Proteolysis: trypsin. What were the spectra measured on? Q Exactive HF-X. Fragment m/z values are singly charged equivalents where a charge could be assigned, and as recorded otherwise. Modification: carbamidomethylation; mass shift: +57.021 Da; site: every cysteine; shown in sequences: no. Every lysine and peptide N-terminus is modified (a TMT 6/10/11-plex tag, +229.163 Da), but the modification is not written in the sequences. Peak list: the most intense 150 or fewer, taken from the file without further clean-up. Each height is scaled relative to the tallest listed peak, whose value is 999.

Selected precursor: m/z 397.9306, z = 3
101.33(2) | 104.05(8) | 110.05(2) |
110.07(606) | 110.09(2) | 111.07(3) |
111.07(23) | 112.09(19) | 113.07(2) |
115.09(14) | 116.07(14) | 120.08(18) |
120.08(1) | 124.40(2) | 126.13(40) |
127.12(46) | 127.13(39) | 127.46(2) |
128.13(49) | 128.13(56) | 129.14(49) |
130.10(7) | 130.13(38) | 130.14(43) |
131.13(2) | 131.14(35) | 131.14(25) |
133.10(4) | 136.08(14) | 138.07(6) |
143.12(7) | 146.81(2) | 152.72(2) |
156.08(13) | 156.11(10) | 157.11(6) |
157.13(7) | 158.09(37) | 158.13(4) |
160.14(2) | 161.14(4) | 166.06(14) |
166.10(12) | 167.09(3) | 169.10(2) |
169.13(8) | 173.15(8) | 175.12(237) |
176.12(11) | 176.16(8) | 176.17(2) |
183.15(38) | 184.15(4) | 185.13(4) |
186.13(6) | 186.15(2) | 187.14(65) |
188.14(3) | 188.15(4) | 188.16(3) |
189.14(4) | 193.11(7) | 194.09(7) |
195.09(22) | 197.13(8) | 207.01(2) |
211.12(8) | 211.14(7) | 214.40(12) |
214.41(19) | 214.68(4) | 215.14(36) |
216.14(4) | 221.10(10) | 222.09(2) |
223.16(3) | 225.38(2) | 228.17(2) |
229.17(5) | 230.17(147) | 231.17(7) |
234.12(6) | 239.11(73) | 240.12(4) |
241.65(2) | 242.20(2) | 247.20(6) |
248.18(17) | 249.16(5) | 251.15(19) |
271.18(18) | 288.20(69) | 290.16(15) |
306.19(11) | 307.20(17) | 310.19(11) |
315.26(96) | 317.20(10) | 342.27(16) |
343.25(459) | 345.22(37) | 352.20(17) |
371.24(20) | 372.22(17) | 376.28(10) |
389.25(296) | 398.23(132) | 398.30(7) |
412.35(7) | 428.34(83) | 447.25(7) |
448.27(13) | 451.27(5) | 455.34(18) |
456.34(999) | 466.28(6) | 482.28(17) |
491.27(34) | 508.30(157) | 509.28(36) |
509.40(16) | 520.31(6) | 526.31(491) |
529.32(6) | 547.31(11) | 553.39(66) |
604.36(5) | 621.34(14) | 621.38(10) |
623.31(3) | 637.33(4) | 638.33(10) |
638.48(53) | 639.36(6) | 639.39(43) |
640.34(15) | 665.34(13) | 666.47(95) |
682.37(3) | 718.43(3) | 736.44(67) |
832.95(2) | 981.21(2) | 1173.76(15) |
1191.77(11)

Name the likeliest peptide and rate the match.
LLPIHTLR (prob. 99%)

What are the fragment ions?
y1 at 175.12, y2 at 288.20, y3 at 389.25, y4 at 526.31, y5 at 639.39, y6 at 736.44, b1 at 343.25, b2 at 456.34, b3 at 553.39, b4 at 666.47, y1-H2O at 157.11, y1-NH3 at 158.09, y2-NH3 at 271.18, y3-H2O at 371.24, y3-NH3 at 372.22, y3-H2O++ at 186.13, y4-H2O at 508.30, y4-NH3 at 509.28, y5-H2O at 621.38, y6-H2O at 718.43, a1 at 315.26, a2 at 428.34, a4 at 638.48, precursor at 1191.77, int(LP-CO) at 183.15, int(TL-CO) at 187.14, int(TL-H2O) at 197.13, int(HT-CO) at 211.12, int(LP) at 211.14, int(TL) at 215.14, int(HT-H2O) at 221.10, int(IH-CO) at 223.16, int(HT) at 239.11, int(IH) at 251.15, int(IHT) at 352.20, H immonium at 110.07, R-NH3 immonium at 112.09, tag ion at 230.17, reporter ion at 126.13, reporter ion at 127.12, reporter ion at 127.13, reporter ion at 128.13, reporter ion at 128.13, reporter ion at 129.14, reporter ion at 130.13, reporter ion at 130.14, reporter ion at 131.14, reporter ion at 131.14, H immonium M+1 at 111.07, y1 M+1 at 176.12, int(LP-CO) M+1 at 184.15, int(TL-CO) M+1 at 188.15, int(TL) M+1 at 216.14, tag ion M+1 at 231.17, int(HT) M+1 at 240.12

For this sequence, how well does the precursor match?
Calculated m/z: 397.9307; error: -0.2 ppm.

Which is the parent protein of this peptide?
InaD-like protein (PATJ, Q8NI35), residues 562 to 569.

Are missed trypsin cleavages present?
Missed sites: 0.

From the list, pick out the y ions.
y1, y2, y3, y4, y5 and y6.